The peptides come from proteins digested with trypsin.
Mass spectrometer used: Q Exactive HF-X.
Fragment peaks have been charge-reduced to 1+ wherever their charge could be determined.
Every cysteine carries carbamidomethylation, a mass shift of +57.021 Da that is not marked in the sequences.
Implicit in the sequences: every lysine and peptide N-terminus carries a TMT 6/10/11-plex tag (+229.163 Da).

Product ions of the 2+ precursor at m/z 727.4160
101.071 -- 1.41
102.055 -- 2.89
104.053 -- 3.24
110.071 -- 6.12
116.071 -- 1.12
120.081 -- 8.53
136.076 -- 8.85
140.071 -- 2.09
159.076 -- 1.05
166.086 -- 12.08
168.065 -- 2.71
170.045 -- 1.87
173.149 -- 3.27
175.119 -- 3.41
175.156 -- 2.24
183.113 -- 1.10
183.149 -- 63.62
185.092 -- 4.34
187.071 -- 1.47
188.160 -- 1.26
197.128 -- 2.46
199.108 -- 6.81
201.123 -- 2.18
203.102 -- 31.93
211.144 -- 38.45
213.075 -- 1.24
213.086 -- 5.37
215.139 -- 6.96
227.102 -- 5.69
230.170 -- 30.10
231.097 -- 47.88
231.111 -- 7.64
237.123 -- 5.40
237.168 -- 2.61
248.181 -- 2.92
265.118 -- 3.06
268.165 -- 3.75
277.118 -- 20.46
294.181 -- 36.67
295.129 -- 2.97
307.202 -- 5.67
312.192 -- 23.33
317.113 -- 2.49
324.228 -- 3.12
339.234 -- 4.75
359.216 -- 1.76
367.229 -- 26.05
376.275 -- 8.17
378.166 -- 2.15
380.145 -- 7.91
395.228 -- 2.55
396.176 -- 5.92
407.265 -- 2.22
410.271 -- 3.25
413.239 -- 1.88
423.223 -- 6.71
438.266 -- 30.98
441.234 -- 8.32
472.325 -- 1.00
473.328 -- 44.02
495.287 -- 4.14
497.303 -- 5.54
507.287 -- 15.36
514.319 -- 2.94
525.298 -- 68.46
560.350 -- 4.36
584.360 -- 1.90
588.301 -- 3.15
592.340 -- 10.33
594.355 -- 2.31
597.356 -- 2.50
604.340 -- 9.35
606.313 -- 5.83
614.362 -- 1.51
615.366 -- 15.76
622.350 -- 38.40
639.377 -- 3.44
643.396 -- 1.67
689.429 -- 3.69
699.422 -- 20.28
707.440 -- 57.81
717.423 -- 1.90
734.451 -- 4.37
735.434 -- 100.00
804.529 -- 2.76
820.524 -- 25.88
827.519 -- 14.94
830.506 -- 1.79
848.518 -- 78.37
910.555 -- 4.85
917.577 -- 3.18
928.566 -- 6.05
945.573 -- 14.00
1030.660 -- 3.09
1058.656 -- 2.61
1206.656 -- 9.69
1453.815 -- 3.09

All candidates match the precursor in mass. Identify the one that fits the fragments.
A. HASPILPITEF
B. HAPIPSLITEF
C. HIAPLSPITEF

Answer: A
Ion types: b and y; matched: 12 for A, 8 for B and 8 for C.

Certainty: 99%
Ion assignments:
102.055	imm(E)
110.071	imm(H)
120.081	imm(F)
159.076	AS internal
166.086	y1
183.149	PI-CO internal
185.092	SP internal
197.128	IT-H2O internal
203.102	TE-CO internal
211.144	PI internal
213.086	TE-H2O internal
215.139	IT internal
230.170	tag ion
231.097	TE internal
277.118	y2-H2O
294.181	PIT-H2O internal
295.129	y2
312.192	PIT internal
324.228	PIL internal
339.234	a1
359.216	b5-H2O++
367.229	b1
378.166	y3-H2O
396.176	y3
410.271	a2
438.266	b2
441.234	PITE internal
497.303	a3
507.287	b3-H2O
525.298	b3
588.301	y5-H2O
594.355	a4
604.340	b4-H2O
606.313	y5
622.350	b4
707.440	a5
717.423	b5-H2O
735.434	b5
820.524	a6
830.506	b6-H2O
848.518	b6
917.577	a7
945.573	b7
1030.660	a8
1058.656	b8
1453.815	parent